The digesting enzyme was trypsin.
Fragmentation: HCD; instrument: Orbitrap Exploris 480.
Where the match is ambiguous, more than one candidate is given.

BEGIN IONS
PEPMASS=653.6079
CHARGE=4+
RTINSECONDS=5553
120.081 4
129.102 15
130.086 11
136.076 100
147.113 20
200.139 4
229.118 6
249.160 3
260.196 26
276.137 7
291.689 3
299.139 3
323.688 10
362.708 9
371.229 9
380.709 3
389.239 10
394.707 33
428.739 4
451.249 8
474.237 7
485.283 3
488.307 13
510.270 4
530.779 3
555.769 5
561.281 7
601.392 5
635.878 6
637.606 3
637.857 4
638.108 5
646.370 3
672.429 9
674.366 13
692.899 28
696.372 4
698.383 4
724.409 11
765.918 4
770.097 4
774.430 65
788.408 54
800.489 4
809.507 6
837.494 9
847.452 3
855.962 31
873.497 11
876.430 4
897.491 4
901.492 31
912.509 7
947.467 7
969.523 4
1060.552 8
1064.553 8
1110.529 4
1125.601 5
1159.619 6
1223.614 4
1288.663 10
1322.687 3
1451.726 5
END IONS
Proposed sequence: [+57.0215]-M[+15.9949]VRTINLYYNNRTVQAIVELK (fair)
Annotated peaks:
129.102: y1-H2O
130.086: y1-NH3
136.076: Imm-Y
147.113: y1
229.118: internal VE
260.196: y2
276.137: a2
371.229: y3-H2O
389.239: y3
394.707: b6 2+
451.249: b7 2+
485.283: internal RTIN
488.307: y4
561.281: b4
601.392: y5
635.878: y11 2+
637.606: precursor-CH4SO 4+
637.857: precursor-CH4SO 4+ 13C
638.108: precursor-CH4SO 4+ 13C2
646.370: a5
672.429: y6
674.366: b5
692.899: y12 2+
724.409: b6-CH4SO
765.918: y13-NH3 2+
770.097: y19 3+
774.430: y13 2+
788.408: b6
800.489: y7
837.494: b7-CH4SO
847.452: y14-NH3 2+
855.962: y14 2+
873.497: a7
901.492: b7
912.509: y15 2+
969.523: y16 2+
1064.553: b8